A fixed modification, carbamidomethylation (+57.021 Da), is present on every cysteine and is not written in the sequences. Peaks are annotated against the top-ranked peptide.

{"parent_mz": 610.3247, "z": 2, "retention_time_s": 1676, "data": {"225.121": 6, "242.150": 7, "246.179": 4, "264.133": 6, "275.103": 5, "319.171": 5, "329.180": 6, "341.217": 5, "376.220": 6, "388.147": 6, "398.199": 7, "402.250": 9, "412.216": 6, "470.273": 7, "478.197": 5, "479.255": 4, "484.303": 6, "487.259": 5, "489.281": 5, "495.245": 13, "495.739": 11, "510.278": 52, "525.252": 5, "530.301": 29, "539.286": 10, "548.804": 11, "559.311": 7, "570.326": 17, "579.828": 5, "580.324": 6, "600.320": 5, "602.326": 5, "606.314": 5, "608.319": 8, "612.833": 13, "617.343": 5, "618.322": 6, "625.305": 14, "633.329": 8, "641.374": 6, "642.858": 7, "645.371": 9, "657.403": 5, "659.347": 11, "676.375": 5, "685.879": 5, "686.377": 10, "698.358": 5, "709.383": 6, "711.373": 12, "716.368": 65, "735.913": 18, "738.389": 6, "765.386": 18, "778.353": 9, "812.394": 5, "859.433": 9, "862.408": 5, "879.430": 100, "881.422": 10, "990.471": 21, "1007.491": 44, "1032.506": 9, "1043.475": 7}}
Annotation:
- 242.150: internal LQ
- 341.217: b3+
- 402.250: y3+
- 487.259: b4-NH3+
- 495.245: y8-H2O++
- 495.739: y8-NH3++
- 530.301: y4+
- 659.347: y5+
- 698.358: y6-H2O+
- 716.368: y6+
- 862.408: y7-NH3+
- 879.430: y7+
- 990.471: y8-NH3+
- 1007.491: y8+
Sequence: VLQYGEQNIR
How sure: high, 99%
Formula: C53H86N16O17
Calculated monoisotopic mass: 1218.6357 Da
Matched intensity: 44%
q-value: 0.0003

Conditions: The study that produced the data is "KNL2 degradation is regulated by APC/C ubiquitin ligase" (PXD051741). Sample organism: Arabidopsis thaliana. The sample: extract: IgG bead affinity purification, in-gel tryptic digest. Digestion of the proteins employed trypsin. Instrument used: maXis.